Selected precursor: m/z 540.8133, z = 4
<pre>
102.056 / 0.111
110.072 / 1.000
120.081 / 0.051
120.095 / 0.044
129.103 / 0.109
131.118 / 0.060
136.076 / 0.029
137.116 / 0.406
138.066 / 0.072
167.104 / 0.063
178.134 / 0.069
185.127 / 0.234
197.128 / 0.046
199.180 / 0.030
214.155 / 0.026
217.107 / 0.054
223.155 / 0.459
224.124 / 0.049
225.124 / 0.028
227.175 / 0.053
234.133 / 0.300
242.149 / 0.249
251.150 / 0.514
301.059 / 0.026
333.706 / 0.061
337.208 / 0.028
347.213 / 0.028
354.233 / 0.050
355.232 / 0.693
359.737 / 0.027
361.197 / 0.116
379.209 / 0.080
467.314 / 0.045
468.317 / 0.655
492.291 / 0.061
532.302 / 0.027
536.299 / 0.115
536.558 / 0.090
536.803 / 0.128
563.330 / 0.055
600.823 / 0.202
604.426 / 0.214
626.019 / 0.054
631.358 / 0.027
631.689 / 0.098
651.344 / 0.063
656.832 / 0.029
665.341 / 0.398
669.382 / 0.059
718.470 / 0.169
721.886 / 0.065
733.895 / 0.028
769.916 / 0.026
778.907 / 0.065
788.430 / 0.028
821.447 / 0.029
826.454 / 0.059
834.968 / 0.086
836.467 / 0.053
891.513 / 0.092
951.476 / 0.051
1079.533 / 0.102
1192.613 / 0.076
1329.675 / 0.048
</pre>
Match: HLQLAIR[Label:13C(6)15N(4)]NDEELNK[Label:13C(6)15N(2)]LLGR[Label:13C(6)15N(4)], high, 99%
Modified residues: a heavy SILAC label on R7, a heavy SILAC label on K14 and a heavy SILAC label on R18
Elemental formula: C74[13C]18H158N20[15N]10O28
Monoisotopic mass: 2159.2169 Da
Error: +3.3 ppm
Matched intensity: 73%
Cleavages seen: 13 of 17
Residues the ladder does not order: H1-L2, I6-D9
Fragment assignments: {"Imm-H": 110.072, "y(3)": 355.232, "y(4)": 468.317, "b(2)": 251.150, "a(2)": 223.155, "b(11)^2": 665.341, "y(2)": 242.149, "y(1)": 185.127, "y(5)": 604.426, "b(10)^2": 600.823, "y(6)": 718.470, "y(9)-NH3^2": 536.803, "b(3)-H2O": 361.197, "b(9)^2": 536.299, "Imm-E": 102.056, "y(15)^2": 891.513, "parent-NH3^4": 536.558, "y(14)^2": 834.968, "b(3)": 379.209, "b(12)^2": 721.886, "b(13)^2": 778.907, "y(11)-NH3^2": 651.344, "b(4)": 492.291, "y(14)-NH3^2": 826.454, "b(5)": 563.330, "internal LL": 227.175, "b(11)": 1329.675, "internal LL-CO": 199.180, "b(11)-NH3^2": 656.832, "y(2)-NH3": 225.124, "y(6)^2": 359.737}

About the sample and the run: Sample from Homo sapiens. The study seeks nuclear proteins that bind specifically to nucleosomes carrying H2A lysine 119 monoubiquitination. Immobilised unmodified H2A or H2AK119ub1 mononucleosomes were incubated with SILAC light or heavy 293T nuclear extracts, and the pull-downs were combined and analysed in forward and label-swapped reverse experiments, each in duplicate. Recorded for this sample: strain: HEK293T; material: nuclear extract pull-down; extract: mononucleosome pull-down, in-gel digest; bait: H2AK119ub1 mononucleosome and unmodified H2A mononucleosome mixed. Digestion was done with trypsin. The spectra come from Q Exactive, and fragmentation was by HCD.